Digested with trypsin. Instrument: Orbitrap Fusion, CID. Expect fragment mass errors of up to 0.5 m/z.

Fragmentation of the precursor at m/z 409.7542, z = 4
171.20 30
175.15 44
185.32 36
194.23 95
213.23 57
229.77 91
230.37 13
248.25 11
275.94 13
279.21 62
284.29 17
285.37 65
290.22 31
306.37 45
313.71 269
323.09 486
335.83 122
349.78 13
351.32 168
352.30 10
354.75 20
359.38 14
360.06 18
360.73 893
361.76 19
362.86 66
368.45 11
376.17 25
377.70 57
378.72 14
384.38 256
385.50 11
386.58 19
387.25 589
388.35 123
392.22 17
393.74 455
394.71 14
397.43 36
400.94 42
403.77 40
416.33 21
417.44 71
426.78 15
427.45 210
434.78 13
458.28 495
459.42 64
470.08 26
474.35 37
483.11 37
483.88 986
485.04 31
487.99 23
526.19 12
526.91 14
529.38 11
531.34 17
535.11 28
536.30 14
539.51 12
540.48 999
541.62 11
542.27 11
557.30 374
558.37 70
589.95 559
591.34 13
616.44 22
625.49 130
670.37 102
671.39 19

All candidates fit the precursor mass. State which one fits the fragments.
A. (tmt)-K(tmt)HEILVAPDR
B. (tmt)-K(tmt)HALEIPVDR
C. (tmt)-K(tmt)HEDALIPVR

A; (tmt)-K(tmt)HEILVAPDR. The number of matched b and y ions is 23 for A, 6 for B and 9 for C.

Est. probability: 99%
Fragment assignments:
* 540.48 = b5 2+
* 483.88 = b4 2+
* 360.73 = b5 3+
* 387.25 = y3
* 589.95 = b6 2+
* 458.28 = y4
* 393.74 = b6 3+
* 557.30 = y5
* 427.45 = b3 2+
* 625.49 = b7 2+
* 388.35 = y3 M+1
* 335.83 = y6 2+
* 670.37 = y6
* 194.23 = y3 2+
* 229.77 = y4 2+
* 558.37 = y5 M+1
* 459.42 = y4 M+1
* 279.21 = y5 2+
* 175.15 = y1
* 290.22 = y2
* 671.39 = y6 M+1